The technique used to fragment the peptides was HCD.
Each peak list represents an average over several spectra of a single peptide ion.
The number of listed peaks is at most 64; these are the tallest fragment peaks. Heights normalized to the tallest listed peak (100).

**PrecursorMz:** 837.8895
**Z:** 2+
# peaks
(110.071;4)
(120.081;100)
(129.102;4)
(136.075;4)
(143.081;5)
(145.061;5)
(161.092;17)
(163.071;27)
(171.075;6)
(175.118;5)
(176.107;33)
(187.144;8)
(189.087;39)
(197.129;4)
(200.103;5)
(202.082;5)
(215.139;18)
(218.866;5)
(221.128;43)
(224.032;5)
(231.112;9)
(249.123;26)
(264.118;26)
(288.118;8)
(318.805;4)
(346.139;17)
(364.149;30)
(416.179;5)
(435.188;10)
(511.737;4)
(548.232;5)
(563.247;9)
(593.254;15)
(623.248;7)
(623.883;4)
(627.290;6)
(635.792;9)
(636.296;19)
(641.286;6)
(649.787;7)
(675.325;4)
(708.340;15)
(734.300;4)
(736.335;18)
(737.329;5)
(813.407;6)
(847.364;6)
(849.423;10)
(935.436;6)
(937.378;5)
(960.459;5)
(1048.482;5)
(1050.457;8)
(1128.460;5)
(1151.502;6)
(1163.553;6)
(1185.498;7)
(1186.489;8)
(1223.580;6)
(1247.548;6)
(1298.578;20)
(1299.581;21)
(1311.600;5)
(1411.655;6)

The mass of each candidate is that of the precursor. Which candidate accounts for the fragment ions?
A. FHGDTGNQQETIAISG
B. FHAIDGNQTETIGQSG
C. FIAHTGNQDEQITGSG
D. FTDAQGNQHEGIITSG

Candidate D: FTDAQGNQHEGIITSG. b and y ions matched to peaks: 1 for A, 2 for B, 2 for C and 15 for D.

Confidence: high
What each peak is:
m/z 163.071: y2
m/z 264.118: y3
m/z 813.407: y8
m/z 1311.600: y13
m/z 249.123: b2
m/z 364.149: b3
m/z 435.188: b4
m/z 563.247: b5
m/z 734.300: b7
m/z 1128.460: b10
m/z 1185.498: b11
m/z 593.254: b11++
m/z 1298.578: b12
m/z 649.787: b12++
m/z 1411.655: b13
m/z 145.061: y2-H2O
m/z 1223.580: y12-NH3
m/z 231.112: b2-H2O
m/z 346.139: b3-H2O
m/z 641.286: b12-NH3++
m/z 221.128: a2
m/z 161.092: int. TS-CO
m/z 171.075: int. TS-H2O
m/z 187.144: int. IT-CO
m/z 189.087: int. TS
m/z 197.129: int. IT-H2O
m/z 200.103: int. AQ
m/z 215.139: int. IT
m/z 288.118: int. TDA
m/z 416.179: int. TDAQ
m/z 110.071: imm H
m/z 120.081: imm F
m/z 1186.489: b11 isotope
m/z 1299.581: b12 isotope